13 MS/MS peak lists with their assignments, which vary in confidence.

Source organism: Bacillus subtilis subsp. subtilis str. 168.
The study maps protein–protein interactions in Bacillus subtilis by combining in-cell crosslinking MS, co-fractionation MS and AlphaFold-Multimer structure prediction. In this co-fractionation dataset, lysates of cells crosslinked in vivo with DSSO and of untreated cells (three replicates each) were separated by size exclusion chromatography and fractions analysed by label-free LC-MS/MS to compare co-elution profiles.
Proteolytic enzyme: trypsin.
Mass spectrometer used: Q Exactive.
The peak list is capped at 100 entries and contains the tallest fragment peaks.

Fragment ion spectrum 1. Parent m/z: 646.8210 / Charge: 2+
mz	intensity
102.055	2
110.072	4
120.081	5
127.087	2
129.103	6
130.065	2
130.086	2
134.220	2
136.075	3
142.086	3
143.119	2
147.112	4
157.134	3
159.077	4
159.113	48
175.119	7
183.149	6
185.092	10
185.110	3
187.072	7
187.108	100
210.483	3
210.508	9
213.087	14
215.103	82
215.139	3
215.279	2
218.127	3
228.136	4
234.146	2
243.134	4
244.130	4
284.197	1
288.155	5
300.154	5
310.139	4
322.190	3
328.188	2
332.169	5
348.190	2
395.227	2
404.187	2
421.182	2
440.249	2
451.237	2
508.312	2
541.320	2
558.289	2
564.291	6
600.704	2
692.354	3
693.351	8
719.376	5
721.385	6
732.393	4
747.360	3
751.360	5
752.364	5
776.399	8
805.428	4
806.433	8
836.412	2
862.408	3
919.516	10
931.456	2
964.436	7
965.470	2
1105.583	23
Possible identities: no peptide assigned

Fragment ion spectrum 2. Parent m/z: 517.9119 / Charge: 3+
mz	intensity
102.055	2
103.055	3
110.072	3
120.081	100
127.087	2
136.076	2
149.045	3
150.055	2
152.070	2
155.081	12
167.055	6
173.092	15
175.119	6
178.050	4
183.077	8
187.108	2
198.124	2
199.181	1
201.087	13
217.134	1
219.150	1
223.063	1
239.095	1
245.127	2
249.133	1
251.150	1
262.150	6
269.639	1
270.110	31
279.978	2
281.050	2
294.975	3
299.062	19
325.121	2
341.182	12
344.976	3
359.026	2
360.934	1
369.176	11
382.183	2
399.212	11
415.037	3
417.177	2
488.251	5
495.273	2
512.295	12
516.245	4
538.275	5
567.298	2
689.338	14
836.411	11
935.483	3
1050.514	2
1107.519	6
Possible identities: unidentified

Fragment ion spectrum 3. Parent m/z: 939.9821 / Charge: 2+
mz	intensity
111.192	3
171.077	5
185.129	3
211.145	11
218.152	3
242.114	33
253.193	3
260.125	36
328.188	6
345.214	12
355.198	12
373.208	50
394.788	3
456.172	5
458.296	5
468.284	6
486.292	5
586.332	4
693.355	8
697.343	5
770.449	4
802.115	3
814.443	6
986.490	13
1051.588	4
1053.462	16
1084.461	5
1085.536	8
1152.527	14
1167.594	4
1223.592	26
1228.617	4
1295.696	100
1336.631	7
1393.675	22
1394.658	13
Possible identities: no peptide assigned

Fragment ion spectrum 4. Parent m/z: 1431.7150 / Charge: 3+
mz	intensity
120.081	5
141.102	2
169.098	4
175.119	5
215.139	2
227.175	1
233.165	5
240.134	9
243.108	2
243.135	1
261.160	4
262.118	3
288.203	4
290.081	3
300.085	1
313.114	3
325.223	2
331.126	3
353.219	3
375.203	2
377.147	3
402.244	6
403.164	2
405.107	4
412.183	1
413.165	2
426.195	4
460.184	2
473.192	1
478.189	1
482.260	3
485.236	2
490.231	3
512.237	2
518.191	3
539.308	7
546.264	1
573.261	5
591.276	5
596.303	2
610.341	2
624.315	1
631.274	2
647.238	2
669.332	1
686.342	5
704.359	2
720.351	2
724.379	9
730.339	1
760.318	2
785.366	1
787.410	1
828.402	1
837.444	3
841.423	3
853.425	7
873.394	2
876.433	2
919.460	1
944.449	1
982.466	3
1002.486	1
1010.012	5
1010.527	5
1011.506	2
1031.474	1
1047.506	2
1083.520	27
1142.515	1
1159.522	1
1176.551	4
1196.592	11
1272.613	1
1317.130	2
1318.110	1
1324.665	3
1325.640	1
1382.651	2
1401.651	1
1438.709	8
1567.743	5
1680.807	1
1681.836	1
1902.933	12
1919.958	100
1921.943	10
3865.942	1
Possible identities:
1) LFNDTITNQELLELDC[+71.0371]DILVPAAIENQITEENAHNIR, 0.90
Ions assigned: 1919.958 (y17), 1083.520 (y9), 1902.933 (y17-NH3), 1196.592 (y10), 240.134 (internal PAA), 724.379 (y6), 1438.709 (y12), 539.308 (y4), 853.425 (y7), 402.244 (y3), 233.165 (a2), 591.276 (b5), 175.119 (y1), 573.261 (b5-H2O), 1010.012 (y18^2+), 1567.743 (y13), 120.081 (immonium F), 686.342 (b6-H2O), 1176.551 (b10), 169.098 (internal PA), 288.203 (y2), 261.160 (b2), 405.107 (internal DC[+71.0371]D), 353.219 (internal PAAI), 518.191 (internal LDC[+71.0371]D), 290.081 (internal DC[+71.0371]), 482.260 (internal PAAIE), 377.147 (internal FND), 331.126 (internal NDT), 313.114 (internal NDT-H2O), 490.231 (b4), 982.466 (y8), 262.118 (internal FN), 1324.665 (y11), 243.108 (internal NQ), 403.164 (internal LDC[+71.0371]), 610.341 (y5), 485.236 (internal NQEL), 596.303 (internal PAAIEN), 375.203 (b3), 215.139 (internal TI), 141.102 (internal PA-CO), 704.359 (b6), 876.433 (y15^2+), 1047.506 (b9), 227.175 (internal LL), 1159.522 (b10-NH3), 1272.613 (b11-NH3), 1680.807 (y14), 243.135 (internal EL), 478.189 (internal FNDT), 787.410 (b7-H2O), 919.460 (b8)

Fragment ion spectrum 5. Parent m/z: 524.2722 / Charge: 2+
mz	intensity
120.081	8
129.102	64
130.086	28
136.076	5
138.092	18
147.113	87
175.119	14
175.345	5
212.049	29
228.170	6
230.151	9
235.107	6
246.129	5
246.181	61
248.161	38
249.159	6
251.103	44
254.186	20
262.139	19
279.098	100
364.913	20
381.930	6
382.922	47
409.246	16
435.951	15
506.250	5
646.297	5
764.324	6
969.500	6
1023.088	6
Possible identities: unassigned

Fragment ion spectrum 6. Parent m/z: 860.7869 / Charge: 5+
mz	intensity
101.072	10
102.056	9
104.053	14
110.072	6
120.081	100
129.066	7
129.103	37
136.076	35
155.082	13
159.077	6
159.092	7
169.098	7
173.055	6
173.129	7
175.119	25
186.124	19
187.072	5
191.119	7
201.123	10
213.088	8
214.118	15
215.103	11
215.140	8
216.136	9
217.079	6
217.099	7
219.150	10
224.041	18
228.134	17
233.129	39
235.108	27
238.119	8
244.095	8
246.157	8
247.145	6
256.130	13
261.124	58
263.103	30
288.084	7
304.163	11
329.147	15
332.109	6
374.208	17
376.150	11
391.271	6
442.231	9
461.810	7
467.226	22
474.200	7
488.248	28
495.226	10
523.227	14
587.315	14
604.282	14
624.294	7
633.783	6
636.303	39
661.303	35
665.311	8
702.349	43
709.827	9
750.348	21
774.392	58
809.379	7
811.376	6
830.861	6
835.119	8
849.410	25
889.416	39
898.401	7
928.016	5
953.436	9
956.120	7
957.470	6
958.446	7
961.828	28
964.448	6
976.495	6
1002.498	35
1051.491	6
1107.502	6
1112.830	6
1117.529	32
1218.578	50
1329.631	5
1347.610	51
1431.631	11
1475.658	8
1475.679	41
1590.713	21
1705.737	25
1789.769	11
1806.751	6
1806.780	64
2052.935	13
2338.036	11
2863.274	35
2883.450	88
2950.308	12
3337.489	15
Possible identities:
1) FDPYINVDPGTMSPYQHGEVFVTDDGAETDLDLGHYER, 0.99
Molecular formula: C190H271N47O66S | Monoisotopic mass: 4298.9015 Da | Precursor mass error: -0.8 ppm | Order taken from the database: F1-D2, P3-Y4, P9-M12, P14-H17, G18-V20
Ions assigned: 120.081 (immonium F), 1806.780 (y16), 261.124 (internal PY), 774.392 (y6), 1347.610 (y11), 1218.578 (y10), 702.349 (internal PYINVD), 1475.679 (y13), 889.416 (y7), 636.303 (b5), 233.129 (internal PY-CO), 2863.274 (y25), 1002.498 (y8), 136.076 (immonium Y), 661.303 (y5), 1117.529 (y9), 263.103 (b2), 488.248 (internal PYIN), 235.108 (a2), 175.119 (y1), 1705.737 (y15), 849.410 (b7), 467.226 (y3), 750.348 (b6), 1590.713 (y14), 186.124 (internal NV-CO), 374.208 (internal PYI), 228.134 (internal IN), 329.147 (internal NVD), 214.118 (internal NV), 587.315 (internal PYINV), 523.227 (b4), 104.053 (immonium M), 604.282 (y4), 2052.935 (y18), 256.130 (internal PGT), 155.082 (internal PG), 2950.308 (y26), 376.150 (internal DPY), 1789.769 (y16-NH3), 215.103 (internal VD), 304.163 (y2), 2338.036 (y21), 101.072 (immonium Q), 219.150 (internal VF-CO), 495.226 (a4), 201.123 (internal VT), 102.056 (immonium E), 953.436 (y17^2+), 709.827 (y12^2+), 442.231 (internal INVD), 244.095 (internal DGA), 665.311 (y11-H2O^2+), 213.088 (internal DP), 238.119 (internal PGT-H2O), 1475.658 (y26^2+), 173.129 (internal VT-CO), 129.066 (internal GA), 288.084 (internal DDG), 474.200 (internal PGTMS), 1112.830 (y30^3+), 110.072 (immonium H), 159.077 (internal GT), 173.055 (internal DG), 332.109 (internal TDD), 964.448 (b8), 247.145 (internal VF), 187.072 (internal GE), 1329.631 (y11-H2O)

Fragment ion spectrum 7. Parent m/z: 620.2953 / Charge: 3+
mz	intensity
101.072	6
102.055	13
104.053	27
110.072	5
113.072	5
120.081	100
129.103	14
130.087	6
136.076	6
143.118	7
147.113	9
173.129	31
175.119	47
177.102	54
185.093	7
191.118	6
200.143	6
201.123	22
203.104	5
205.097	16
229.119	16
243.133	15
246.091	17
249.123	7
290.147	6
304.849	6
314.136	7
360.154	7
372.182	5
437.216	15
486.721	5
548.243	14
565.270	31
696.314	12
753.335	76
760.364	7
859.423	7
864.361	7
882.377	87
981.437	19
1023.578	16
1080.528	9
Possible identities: unknown

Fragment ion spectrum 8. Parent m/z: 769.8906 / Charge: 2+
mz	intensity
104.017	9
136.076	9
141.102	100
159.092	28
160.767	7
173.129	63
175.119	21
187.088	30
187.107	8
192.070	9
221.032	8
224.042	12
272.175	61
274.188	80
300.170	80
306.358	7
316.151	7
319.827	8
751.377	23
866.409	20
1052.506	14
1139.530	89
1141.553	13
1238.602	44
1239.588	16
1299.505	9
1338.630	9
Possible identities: unknown

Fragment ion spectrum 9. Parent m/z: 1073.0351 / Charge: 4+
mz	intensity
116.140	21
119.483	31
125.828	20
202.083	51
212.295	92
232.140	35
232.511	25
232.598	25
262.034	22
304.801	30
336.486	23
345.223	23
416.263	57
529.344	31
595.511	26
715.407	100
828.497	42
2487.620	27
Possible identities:
1) SNQGTC[+71.0371]YNQRPIVSVGDEVVKGEILADGPSM[+15.9949]ELGELALGR, 0.60
Ions assigned: 715.407 (y7), 416.263 (y4), 202.083 (b2), 828.497 (y8), 232.140 (y2), 529.344 (y5), 345.223 (y3)

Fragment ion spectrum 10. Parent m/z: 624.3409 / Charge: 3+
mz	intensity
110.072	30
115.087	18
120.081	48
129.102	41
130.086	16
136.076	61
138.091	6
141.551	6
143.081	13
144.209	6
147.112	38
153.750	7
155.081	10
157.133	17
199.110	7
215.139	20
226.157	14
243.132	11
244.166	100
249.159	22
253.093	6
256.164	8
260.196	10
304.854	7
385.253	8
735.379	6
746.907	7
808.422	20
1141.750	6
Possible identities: no peptide assigned

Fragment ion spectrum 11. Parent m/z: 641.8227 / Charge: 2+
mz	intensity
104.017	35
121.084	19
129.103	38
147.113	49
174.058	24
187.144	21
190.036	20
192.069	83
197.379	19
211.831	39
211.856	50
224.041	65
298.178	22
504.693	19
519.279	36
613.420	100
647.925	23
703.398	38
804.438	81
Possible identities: unassigned

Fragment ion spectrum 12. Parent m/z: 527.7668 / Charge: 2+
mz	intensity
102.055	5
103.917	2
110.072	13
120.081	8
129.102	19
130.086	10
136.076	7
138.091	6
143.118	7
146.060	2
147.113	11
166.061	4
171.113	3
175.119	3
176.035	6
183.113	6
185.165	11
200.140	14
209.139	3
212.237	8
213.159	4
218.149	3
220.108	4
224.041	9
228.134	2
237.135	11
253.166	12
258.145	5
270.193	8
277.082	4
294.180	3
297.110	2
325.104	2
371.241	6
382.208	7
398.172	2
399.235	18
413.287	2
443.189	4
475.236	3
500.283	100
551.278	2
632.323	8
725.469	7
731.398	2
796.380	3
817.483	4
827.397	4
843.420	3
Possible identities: no peptide assigned

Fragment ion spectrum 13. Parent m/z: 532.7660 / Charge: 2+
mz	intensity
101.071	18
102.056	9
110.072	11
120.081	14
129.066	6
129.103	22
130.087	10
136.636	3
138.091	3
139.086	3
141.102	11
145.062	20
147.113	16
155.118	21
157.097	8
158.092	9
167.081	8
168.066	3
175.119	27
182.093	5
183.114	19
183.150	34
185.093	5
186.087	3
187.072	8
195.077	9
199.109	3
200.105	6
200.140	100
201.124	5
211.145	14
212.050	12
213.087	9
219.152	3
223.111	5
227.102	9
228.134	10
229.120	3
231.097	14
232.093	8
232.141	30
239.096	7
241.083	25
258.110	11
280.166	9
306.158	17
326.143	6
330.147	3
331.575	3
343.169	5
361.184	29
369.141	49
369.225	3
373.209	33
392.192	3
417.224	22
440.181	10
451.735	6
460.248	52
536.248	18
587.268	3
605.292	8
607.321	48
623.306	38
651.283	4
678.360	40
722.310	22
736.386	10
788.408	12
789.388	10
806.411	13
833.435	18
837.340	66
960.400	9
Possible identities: none found